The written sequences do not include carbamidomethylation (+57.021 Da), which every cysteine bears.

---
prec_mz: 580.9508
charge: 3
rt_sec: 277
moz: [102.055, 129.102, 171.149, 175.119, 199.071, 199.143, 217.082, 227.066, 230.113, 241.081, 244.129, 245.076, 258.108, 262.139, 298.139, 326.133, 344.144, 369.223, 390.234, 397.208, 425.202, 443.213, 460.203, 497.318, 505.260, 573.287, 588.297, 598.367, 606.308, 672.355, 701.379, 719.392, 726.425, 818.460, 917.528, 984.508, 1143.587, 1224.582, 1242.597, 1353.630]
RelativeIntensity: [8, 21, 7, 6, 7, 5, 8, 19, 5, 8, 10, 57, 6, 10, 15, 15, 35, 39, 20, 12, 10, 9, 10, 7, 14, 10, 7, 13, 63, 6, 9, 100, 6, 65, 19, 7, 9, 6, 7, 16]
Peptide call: QELQEEEEQTKPPR [99%]
PTMs: none
Chemical formula: C72H117N21O29
Calculated monoisotopic mass: 1739.8326 Da
Precursor mass error: -1.2 ppm
Cleavages seen: 8 of 13
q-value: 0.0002
Observed mass: 1739.831 Da
Order not shown by the fragments: Q1-E2, L3-Q4
Assigned peaks:
m/z 175.119: y1
m/z 369.223: y3
m/z 497.318: y4
m/z 598.367: y5
m/z 726.425: y6
m/z 984.508: y8
m/z 1242.597: y10
m/z 258.108: b2
m/z 1224.582: y10-H2O
m/z 1353.630: y11-NH3
m/z 241.081: b2-NH3
m/z 230.113: a2
m/z 102.055: imm E

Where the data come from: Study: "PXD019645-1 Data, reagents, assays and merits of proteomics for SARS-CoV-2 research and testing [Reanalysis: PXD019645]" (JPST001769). The peptides result from digestion with trypsin. The experiment used Orbitrap Fusion Lumos as its mass spectrometer.